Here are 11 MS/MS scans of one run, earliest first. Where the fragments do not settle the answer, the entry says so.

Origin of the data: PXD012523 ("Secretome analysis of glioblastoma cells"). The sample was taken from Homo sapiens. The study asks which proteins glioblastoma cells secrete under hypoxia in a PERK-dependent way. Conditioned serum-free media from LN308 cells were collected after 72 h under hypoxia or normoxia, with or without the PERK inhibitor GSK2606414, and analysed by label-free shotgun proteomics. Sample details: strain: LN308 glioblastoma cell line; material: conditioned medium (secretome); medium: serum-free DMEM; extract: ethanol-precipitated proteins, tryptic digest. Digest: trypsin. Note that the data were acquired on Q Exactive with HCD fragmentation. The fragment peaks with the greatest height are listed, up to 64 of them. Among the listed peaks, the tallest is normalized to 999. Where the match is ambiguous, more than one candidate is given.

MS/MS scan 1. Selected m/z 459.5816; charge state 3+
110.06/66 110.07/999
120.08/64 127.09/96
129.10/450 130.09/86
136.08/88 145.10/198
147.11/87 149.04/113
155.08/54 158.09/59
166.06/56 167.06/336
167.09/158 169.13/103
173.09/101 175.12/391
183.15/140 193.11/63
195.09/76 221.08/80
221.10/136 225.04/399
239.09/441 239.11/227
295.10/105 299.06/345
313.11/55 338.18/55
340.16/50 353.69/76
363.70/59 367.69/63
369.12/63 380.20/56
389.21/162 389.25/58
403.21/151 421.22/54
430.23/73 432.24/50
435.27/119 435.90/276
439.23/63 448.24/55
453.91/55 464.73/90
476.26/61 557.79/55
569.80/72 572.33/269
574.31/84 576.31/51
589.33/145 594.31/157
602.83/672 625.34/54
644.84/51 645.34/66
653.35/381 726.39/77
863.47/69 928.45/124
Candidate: ATGQRPH(cam)HFLR, likely
Assigned peaks:
- 175.12: y1
- 435.27: y3
- 572.33: y4
- 863.47: y6
- 432.24: y6++
- 574.31: y8++
- 602.83: y9++
- 653.35: y10++
- 435.90: y10+++
- 173.09: b2
- 403.21: b7++
- 158.09: y1-NH3
- 644.84: y10-NH3++
- 155.08: b2-H2O
- 340.16: b4-H2O
- 145.10: a2
- 448.24: internal-RPH(cam)
- 110.07: imm. H
- 120.08: imm. F
- 645.34: y10-NH3++ isotope

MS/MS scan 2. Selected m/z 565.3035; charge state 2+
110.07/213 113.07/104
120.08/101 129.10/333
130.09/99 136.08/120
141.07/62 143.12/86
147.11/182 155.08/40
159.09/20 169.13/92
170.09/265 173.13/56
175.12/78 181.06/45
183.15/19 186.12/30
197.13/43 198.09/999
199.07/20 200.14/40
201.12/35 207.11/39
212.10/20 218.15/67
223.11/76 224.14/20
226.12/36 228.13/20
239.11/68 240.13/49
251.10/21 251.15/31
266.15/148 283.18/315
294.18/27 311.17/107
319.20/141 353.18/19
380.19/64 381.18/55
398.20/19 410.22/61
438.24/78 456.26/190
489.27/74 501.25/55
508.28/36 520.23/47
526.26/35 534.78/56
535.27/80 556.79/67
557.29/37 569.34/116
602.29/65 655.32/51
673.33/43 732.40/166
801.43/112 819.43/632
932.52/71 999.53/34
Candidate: (+26)-NGLSYLHTAK, very likely
Assigned peaks:
- 147.11: y1
- 218.15: y2
- 319.20: y3
- 456.26: y4
- 569.34: y5
- 732.40: y6
- 819.43: y7
- 410.22: y7++
- 932.52: y8
- 141.07: b1
- 198.09: b2
- 311.17: b3
- 398.20: b4
- 129.10: y1-H2O
- 130.09: y1-NH3
- 200.14: y2-H2O
- 201.12: y2-NH3
- 438.24: y4-H2O
- 801.43: y7-H2O
- 181.06: b2-NH3
- 380.19: b4-H2O
- 381.18: b4-NH3
- 113.07: a1
- 170.09: a2
- 283.18: a3
- 556.79: precursor-NH3++
- 223.11: internal-SY-CO
- 239.11: internal-HT
- 251.10: internal-SY
- 251.15: internal-LH
- 501.25: internal-SYLH
- 110.07: imm. H
- 136.08: imm. Y

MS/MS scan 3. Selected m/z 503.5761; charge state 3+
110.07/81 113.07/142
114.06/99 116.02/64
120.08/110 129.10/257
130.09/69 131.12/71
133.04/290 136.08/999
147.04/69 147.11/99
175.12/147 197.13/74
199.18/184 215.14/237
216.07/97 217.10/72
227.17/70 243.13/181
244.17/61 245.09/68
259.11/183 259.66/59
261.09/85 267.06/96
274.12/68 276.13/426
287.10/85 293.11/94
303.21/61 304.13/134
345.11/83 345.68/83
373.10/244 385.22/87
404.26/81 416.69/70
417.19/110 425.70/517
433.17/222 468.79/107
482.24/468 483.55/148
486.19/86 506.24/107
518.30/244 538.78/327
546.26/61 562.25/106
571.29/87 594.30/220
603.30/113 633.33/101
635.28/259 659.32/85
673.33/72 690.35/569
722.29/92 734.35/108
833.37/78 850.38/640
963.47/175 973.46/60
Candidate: (+26)-NYELLC(cam)GDNTRK, likely
Assigned peaks:
- 147.11: y1
- 303.21: y2
- 404.26: y3
- 518.30: y4
- 259.66: y4++
- 633.33: y5
- 690.35: y6
- 345.68: y6++
- 850.38: y7
- 425.70: y7++
- 963.47: y8
- 482.24: y8++
- 538.78: y9++
- 603.30: y10++
- 304.13: b2
- 433.17: b3
- 546.26: b4
- 129.10: y1-H2O
- 130.09: y1-NH3
- 416.69: y7-H2O++
- 417.19: y7-NH3++
- 594.30: y10-H2O++
- 287.10: b2-NH3
- 113.07: a1
- 276.13: a2
- 199.18: internal-LL-CO
- 215.14: internal-EL-CO
- 227.17: internal-LL
- 243.13: internal-EL
- 274.12: internal-LC(cam)
- 293.11: internal-YE
- 133.04: imm. C(cam)
- 136.08: imm. Y

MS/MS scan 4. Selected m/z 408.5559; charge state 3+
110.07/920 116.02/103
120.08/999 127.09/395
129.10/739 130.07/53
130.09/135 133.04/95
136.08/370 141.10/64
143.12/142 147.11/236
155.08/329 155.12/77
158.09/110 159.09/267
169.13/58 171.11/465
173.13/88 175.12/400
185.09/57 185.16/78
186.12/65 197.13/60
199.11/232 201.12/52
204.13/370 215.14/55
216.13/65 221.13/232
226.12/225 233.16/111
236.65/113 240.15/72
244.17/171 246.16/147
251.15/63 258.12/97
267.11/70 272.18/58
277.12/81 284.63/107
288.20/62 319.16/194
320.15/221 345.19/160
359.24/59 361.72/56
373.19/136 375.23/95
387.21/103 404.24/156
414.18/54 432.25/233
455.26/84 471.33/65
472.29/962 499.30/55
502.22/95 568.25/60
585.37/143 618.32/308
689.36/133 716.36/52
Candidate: (+26)-AGAFEHLPSLR, very likely
Assigned peaks:
- 175.12: y1
- 288.20: y2
- 375.23: y3
- 472.29: y4
- 236.65: y4++
- 585.37: y5
- 361.72: y6++
- 155.08: b2
- 226.12: b3
- 373.19: b4
- 502.22: b5
- 320.15: b6++
- 158.09: y1-NH3
- 455.26: y4-NH3
- 127.09: a2
- 345.19: a4
- 173.13: internal-SL-CO
- 185.09: internal-PS
- 201.12: internal-SL
- 251.15: internal-HL
- 267.11: internal-EH
- 277.12: internal-FE
- 414.18: internal-FEH
- 110.07: imm. H
- 120.08: imm. F

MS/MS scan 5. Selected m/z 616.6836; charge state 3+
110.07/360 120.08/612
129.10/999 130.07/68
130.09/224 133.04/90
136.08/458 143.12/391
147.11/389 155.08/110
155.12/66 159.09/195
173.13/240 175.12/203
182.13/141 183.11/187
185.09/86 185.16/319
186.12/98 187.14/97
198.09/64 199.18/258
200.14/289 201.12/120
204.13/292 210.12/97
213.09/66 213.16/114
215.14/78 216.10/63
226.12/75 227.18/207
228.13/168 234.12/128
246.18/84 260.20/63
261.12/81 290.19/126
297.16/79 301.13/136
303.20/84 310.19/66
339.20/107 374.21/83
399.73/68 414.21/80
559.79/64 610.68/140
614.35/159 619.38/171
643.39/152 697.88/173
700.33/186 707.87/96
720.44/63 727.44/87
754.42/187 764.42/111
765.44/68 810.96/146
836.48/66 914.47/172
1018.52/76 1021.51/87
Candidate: QVLLN(-nh3)GVQPSRADALVGK, long shot or QVLLNGVQ(-nh3)PSRADALVGK, long shot
The peaks do not settle the modification site.
Assigned peaks for the leading candidate:
- 147.11: y1
- 204.13: y2
- 303.20: y3
- 697.88: y14++
- 754.42: y15++
- 810.96: y16++
- 228.13: b2
- 129.10: y1-H2O
- 130.09: y1-NH3
- 186.12: y2-H2O
- 210.12: b2-H2O
- 707.87: b14-H2O++
- 764.42: b15-H2O++
- 200.14: a2
- 610.68: precursor-H2O+++

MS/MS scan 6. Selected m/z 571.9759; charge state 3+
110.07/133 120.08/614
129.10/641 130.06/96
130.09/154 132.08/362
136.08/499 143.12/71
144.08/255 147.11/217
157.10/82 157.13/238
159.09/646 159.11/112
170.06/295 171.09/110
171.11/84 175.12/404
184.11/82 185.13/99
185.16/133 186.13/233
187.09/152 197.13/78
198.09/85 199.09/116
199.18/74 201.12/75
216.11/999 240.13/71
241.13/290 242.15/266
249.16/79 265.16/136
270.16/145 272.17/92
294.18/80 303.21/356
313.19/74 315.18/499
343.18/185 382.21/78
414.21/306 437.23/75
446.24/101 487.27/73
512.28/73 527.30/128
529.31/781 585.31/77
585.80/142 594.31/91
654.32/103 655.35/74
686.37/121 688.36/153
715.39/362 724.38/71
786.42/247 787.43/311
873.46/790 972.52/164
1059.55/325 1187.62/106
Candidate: (cam)-WVAIQSVSAWPEKR, toss-up
Assigned peaks:
- 175.12: y1
- 303.21: y2
- 529.31: y4
- 265.16: y4++
- 715.39: y5
- 786.42: y6
- 873.46: y7
- 437.23: y7++
- 972.52: y8
- 1059.55: y9
- 1187.62: y10
- 594.31: y10++
- 686.37: y12++
- 343.18: b2
- 414.21: b3
- 527.30: b4
- 655.35: b5
- 512.28: y4-NH3
- 585.31: y10-H2O++
- 585.80: y10-NH3++
- 724.38: b6-H2O
- 216.11: a1
- 315.18: a2
- 143.12: internal-VA-CO
- 157.13: internal-AI-CO
- 171.11: internal-VA
- 185.13: internal-AI
- 242.15: internal-IQ
- 313.19: internal-AIQ
- 159.09: imm. W

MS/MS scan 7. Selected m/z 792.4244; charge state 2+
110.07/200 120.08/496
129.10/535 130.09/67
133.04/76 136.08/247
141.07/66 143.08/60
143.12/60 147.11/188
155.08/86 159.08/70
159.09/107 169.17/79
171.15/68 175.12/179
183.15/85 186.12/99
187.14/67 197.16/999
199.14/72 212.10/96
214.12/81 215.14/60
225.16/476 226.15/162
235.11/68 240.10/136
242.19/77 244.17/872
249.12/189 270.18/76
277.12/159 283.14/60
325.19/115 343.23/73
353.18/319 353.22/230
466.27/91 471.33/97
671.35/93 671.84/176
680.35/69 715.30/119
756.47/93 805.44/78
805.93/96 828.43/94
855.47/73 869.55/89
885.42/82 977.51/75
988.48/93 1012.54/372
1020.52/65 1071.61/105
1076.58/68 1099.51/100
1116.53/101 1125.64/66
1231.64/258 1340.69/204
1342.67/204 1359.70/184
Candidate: (+26)-VVQC(cam)SDLGLDKVPK, likely
Assigned peaks:
- 147.11: y1
- 244.17: y2
- 343.23: y3
- 471.33: y4
- 756.47: y7
- 869.55: y8
- 1071.61: y10
- 1231.64: y11
- 1359.70: y12
- 680.35: y12++
- 225.16: b2
- 353.22: b3
- 715.30: b6
- 885.42: b8
- 1340.69: b12
- 129.10: y1-H2O
- 130.09: y1-NH3
- 226.15: y2-H2O
- 1342.67: y12-NH3
- 671.35: y12-H2O++
- 671.84: y12-NH3++
- 197.16: a2
- 133.04: imm. C(cam)

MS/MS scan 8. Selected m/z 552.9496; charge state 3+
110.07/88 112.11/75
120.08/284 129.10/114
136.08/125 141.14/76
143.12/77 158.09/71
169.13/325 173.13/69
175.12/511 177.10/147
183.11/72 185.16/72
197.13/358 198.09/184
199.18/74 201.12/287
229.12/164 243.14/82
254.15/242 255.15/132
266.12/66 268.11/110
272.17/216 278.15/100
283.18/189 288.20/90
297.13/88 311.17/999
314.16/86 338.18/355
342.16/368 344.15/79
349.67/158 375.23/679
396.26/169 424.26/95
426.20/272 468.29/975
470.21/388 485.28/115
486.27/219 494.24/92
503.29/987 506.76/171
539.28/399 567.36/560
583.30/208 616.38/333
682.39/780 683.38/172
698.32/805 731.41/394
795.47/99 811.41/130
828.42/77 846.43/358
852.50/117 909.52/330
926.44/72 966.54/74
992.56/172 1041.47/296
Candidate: FH(cam)QLDIDDLQSIR, toss-up or (cam)-FHQLDIDDLQSIR, long shot
The peaks do not settle the modification site.
Assigned peaks for the leading candidate:
- 175.12: y1
- 288.20: y2
- 375.23: y3
- 503.29: y4
- 616.38: y5
- 731.41: y6
- 846.43: y7
- 342.16: b2
- 470.21: b3
- 583.30: b4
- 698.32: b5
- 349.67: b5++
- 811.41: b6
- 926.44: b7
- 1041.47: b8
- 158.09: y1-NH3
- 485.28: y4-H2O
- 486.27: y4-NH3
- 243.14: y4-H2O++
- 828.42: y7-H2O
- 314.16: a2
- 173.13: internal-SI-CO
- 183.11: internal-SI-H2O
- 201.12: internal-SI
- 229.12: internal-LD
- 344.15: internal-DID
- 110.07: imm. H
- 120.08: imm. F

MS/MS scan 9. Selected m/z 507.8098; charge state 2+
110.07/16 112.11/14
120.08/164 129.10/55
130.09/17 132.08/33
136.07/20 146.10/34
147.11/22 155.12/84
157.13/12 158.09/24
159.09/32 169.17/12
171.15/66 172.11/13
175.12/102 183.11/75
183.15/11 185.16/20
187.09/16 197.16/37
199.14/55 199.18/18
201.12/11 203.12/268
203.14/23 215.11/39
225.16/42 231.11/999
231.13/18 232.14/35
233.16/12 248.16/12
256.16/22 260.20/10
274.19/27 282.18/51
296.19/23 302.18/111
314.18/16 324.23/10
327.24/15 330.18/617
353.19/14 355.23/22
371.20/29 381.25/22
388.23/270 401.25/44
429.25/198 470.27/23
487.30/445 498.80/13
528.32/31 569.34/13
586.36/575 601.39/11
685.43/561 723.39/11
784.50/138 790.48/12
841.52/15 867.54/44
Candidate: (+26)-FGVVVVGVGR, very likely
Assigned peaks:
- 175.12: y1
- 232.14: y2
- 388.23: y4
- 487.30: y5
- 586.36: y6
- 685.43: y7
- 784.50: y8
- 841.52: y9
- 231.11: b2
- 330.18: b3
- 429.25: b4
- 528.32: b5
- 158.09: y1-NH3
- 215.11: y2-NH3
- 314.18: y3-NH3
- 371.20: y4-NH3
- 470.27: y5-NH3
- 569.34: y6-NH3
- 146.10: a1
- 203.12: a2
- 302.18: a3
- 401.25: a4
- 498.80: precursor-H2O++
- 171.15: internal-VV-CO
- 199.14: internal-VV
- 256.16: internal-GVV
- 355.23: internal-GVVV
- 120.08: imm. F

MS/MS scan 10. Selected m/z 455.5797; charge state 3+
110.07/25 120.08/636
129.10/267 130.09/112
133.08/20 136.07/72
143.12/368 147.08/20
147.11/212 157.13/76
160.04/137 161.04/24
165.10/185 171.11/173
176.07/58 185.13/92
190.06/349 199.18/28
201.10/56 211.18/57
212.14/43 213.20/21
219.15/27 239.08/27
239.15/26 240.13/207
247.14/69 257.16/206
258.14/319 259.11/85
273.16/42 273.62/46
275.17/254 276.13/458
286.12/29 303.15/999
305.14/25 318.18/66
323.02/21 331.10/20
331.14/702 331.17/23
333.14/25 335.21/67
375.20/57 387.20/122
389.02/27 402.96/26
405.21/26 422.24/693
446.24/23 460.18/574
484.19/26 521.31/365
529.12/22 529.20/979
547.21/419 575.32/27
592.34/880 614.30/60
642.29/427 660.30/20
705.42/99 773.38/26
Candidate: (cam)-C(cam)IESLIAVFQK, likely
Assigned peaks:
- 147.11: y1
- 275.17: y2
- 422.24: y3
- 521.31: y4
- 592.34: y5
- 705.42: y6
- 331.14: b2
- 460.18: b3
- 547.21: b4
- 660.30: b5
- 773.38: b6
- 129.10: y1-H2O
- 130.09: y1-NH3
- 257.16: y2-H2O
- 258.14: y2-NH3
- 405.21: y3-NH3
- 575.32: y5-NH3
- 529.20: b4-H2O
- 642.29: b5-H2O
- 190.06: a1
- 303.15: a2
- 143.12: internal-AV-CO
- 157.13: internal-IA-CO
- 171.11: internal-AV
- 185.13: internal-IA
- 219.15: internal-VF-CO
- 247.14: internal-VF
- 276.13: internal-FQ
- 318.18: internal-AVF
- 375.20: internal-VFQ
- 446.24: internal-AVFQ
- 120.08: imm. F

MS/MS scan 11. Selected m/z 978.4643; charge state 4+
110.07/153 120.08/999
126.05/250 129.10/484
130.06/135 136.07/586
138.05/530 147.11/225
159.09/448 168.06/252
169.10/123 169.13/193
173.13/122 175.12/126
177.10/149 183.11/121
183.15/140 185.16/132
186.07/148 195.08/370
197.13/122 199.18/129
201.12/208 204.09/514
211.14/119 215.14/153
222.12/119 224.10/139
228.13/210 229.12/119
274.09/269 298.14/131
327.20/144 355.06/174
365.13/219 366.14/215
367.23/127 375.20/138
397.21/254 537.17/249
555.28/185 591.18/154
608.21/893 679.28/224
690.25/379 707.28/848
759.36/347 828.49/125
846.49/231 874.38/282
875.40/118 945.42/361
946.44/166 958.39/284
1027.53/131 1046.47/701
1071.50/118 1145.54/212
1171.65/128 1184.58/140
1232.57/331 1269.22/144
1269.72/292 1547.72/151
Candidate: (cam)-FC(cam)GDAVPGSISSEGNELLVQFVSDLSVTADGFSASYK, long shot
Assigned peaks:
- 147.11: y1
- 397.21: y3
- 555.28: y5
- 759.36: y7
- 874.38: y8
- 945.42: y9
- 1046.47: y10
- 1145.54: y11
- 1232.57: y12
- 1547.72: y15
- 365.13: b2
- 537.17: b4
- 608.21: b5
- 707.28: b6
- 129.10: y1-H2O
- 177.10: a1
- 679.28: a6
- 169.13: internal-VP-CO
- 173.13: internal-SI-CO
- 183.11: internal-SI-H2O
- 197.13: internal-VP
- 201.12: internal-SI
- 228.13: internal-VQ
- 229.12: internal-DL
- 375.20: internal-VQF
- 120.08: imm. F
- 136.07: imm. Y